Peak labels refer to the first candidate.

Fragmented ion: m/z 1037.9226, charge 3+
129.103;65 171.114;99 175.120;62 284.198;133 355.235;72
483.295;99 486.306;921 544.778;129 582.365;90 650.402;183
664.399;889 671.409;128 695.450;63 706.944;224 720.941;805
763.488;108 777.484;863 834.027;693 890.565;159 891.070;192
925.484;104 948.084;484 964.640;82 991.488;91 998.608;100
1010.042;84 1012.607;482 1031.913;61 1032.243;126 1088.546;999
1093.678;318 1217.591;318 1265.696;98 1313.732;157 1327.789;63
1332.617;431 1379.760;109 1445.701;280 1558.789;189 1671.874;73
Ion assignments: 175.120 y1, 486.306 y4, 991.488 y9, 1088.546 y10, 544.778 y10++, 1217.591 y11, 1332.617 y12, 1445.701 y13, 1558.789 y14, 1671.874 y15, 1010.042 y18++, 1265.696 y22++, 171.114 b2, 284.198 b3, 355.235 b4, 483.295 b5, 582.365 b6, 695.450 b7, 964.640 b9, 1093.678 b10, 1327.789 b12, 664.399 b12++, 720.941 b13++, 777.484 b14++, 834.027 b15++, 890.565 b16++, 948.084 b17++, 1012.607 b18++, 1313.732 b24++, 1031.913 precursor-H2O+++, 1032.243 precursor-NH3+++, 891.070 b16++ isotope
Top hit: VALAQVLIREPHLILLDEPTGTMDPITR (99%)
Modifications: none | Chemical formula: C139H235N37O41S | Monoisotopic mass: 3110.7162 Da | Precursor error: +9.6 ppm | Share of listed intensity explained: 90% | Bond coverage: 18 of 27 | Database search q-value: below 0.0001 | Protein match: Methyl coenzyme M reductase, component A2 (atwA, Q6LZK7) | Position in protein: 437-464 | Species: Methanococcus maripaludis | Measured neutral mass: 3110.746 Da | Residues the ladder does not order: V1-A2, I8-R9, P11-H12, T20-D24, P25-T27

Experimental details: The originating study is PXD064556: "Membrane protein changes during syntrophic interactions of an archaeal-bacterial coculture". The study covers Nitratidesulfovibrio vulgaris str. Hildenborough and Methanococcus maripaludis S2. Sample conditions: material: whole cells; medium: CCMA medium, anaerobic, 37 °C; time: stationary phase. Peptides were generated by digestion with trypsin. Peptides were fragmented with HCD and the spectra were recorded on Orbitrap Exploris 480.